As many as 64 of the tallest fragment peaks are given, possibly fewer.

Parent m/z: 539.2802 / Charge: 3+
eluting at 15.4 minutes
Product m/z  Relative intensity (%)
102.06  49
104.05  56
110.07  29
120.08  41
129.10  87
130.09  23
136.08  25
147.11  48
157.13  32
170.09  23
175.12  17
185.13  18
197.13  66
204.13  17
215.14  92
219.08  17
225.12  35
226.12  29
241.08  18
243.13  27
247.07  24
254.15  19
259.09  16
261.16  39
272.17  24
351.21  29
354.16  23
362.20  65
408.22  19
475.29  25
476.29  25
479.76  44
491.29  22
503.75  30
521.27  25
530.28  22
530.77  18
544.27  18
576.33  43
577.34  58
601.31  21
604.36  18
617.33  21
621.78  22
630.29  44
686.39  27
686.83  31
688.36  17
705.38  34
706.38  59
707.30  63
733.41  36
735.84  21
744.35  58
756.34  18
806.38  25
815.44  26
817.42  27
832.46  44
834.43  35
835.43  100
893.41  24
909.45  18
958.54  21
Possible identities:
#1 KFMHNPQEITVGSK (fairly confident, 90%)
PTMs: none
Formula: C71H114N20O21S
Theoretical neutral mass: 1614.8188 Da
Precursor mass error: -0.0 ppm
Intensity explained: 23%
Bonds covered: 6 of 13
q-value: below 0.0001
Measured neutral mass: 1614.819 Da
Order taken from the database: K1-H4, P6-Q7, T10-S13
Fragment annotation: [(102.06, "imm E"), (104.05, "imm M"), (110.07, "imm H"), (120.08, "imm F"), (129.10, "y1-18"), (130.09, "y1-17"), (147.11, "y1"), (479.76, "y9(2+)"), (491.29, "y5"), (544.27, "b4"), (604.36, "y6"), (733.41, "y7"), (958.54, "y9")]
Probable co-eluting peptide: ELEETITNK, 2+, precursor 538.78. Ions: b2 243.13, y2 261.16, y3 362.20, y4 475.29, y5 576.33, y6 705.38

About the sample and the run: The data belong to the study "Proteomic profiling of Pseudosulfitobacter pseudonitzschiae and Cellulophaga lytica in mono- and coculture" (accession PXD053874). The study covers Cellulophaga lytica and Pseudosulfitobacter pseudonitzschiae. Experimental condition: material: cells from agar colonies; medium: RMAR agar (1.2% agar). Protease used: trypsin. Precursors were fragmented using HCD; instrument: Orbitrap Exploris 480.